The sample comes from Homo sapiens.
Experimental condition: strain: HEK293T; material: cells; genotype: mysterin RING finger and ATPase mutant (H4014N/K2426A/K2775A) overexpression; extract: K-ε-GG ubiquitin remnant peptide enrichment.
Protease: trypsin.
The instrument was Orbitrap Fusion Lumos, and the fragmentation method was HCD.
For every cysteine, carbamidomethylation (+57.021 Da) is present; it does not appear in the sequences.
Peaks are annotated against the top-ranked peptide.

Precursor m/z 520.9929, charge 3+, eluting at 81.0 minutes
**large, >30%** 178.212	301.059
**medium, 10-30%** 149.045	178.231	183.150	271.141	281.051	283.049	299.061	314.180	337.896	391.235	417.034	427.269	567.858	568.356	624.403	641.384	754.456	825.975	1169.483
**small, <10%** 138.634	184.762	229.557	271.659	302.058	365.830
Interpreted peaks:
- y3, 391.24
- y5, 641.38
- y6, 754.46
- y10++, 567.86
- y11++, 624.40
- b2, 314.18
- b3, 427.27
- y10++ M+1, 568.36
Leading candidate: AK[GG]LPLGLLLHPFK - 0.90
PTMs: a diglycine remnant of ubiquitin on K2 | Monoisotopic mass: 1559.9552 Da | Error: +1.1 ppm | Species: Homo sapiens | Stretches of unproven order: A1-K2, P4-L7, L9-H10, P11-K13